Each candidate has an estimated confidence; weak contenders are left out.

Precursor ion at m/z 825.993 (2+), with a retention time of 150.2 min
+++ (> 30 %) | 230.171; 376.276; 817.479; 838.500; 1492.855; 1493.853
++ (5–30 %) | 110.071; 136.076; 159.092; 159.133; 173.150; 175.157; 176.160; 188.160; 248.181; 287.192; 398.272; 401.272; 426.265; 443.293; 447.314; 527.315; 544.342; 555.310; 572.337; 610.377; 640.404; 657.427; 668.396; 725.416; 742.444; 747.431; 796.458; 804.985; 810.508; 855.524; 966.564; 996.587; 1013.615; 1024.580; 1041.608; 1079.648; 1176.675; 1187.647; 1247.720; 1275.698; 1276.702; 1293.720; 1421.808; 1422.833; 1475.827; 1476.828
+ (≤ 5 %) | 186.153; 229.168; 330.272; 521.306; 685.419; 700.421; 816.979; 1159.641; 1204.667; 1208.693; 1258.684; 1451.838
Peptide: (+229.16)-GREIGLWYAK(+229.16), secure, 99%
Modifications: a TMT 6/10/11-plex tag on the N-terminus and a TMT 6/10/11-plex tag on K10
Formula: C72[13C]8H125N17[15N]2O18
Theoretical neutral mass: 1649.9659 Da
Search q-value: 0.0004
Protein's organism: Mus musculus
Ions assigned:
- imm. Y, 136.076
- imm. W, 159.092
- tag ion, 230.171
- b1, 287.192
- y1, 376.276
- b2-NH3, 426.265
- b2, 443.293
- y2, 447.314
- b7(2+), 521.306
- a3, 544.342
- b3-NH3, 555.310
- b3, 572.337
- y3, 610.377
- a4, 657.427
- b4-NH3, 668.396
- b4, 685.419
- b5-NH3, 725.416
- b5, 742.444
- y4, 796.458
- p-H2O(2+), 816.979
- p-NH3(2+), 817.479
- b6-NH3, 838.500
- b6, 855.524
- y6, 966.564
- a7, 1013.615
- b7-NH3, 1024.580
- b7, 1041.608
- y7, 1079.648
- a8, 1176.675
- b8-NH3, 1187.647
- b8, 1204.667
- y8, 1208.693
- a9, 1247.720
- b9-NH3, 1258.684
- b9, 1275.698
- b9 isotope, 1276.702

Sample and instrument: The sample analysed here came from Mus musculus. Conditions of this sample: strain: C3H/10T1/2; material: cell lysate; extract: 4xS1m aptamer RNA pulldown, RNase A eluate. Proteins were proteolysed with trypsin. These are HCD spectra acquired on LTQ Orbitrap Elite.